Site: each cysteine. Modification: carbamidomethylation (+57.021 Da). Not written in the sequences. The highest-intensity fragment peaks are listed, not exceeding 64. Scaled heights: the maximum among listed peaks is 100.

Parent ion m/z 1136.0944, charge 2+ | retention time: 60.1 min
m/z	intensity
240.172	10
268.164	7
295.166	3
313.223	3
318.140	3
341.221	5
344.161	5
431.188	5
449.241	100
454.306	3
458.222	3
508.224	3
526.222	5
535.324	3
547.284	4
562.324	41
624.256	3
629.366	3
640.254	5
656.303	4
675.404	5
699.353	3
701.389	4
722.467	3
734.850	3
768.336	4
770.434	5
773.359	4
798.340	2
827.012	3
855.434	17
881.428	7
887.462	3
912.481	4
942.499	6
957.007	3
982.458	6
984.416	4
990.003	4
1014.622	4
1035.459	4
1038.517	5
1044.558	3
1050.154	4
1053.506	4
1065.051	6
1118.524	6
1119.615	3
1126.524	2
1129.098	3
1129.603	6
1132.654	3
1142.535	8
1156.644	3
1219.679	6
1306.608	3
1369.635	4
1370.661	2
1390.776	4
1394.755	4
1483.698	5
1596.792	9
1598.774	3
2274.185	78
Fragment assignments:
295.166: y2
449.241: y4
562.324: y5
675.404: y6
1390.776: y14
526.222: b4
768.336: b6
881.428: b7
982.458: b8
1053.506: b9
1369.635: b12
1483.698: b14
1596.792: b15
508.224: b4-H2O
268.164: int IPG
341.221: int GGLI
Candidate peptides:
1) NTYFNQITASTQGGLIIPGIY (0.99)
Calculated mass: 2270.1583 Da
Explained intensity: 43%
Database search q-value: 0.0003
Cleavage: one end was not made by the enzyme
Stretches of unproven order: N1-F4, N5-Q6, S10-Q12, P18-G19, I20-Y21

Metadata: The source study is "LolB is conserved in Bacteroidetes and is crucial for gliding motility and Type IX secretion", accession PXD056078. The analysed material came from Flavobacterium johnsoniae. Proteolytic enzyme: trypsin. Instrument used: timsTOF Pro.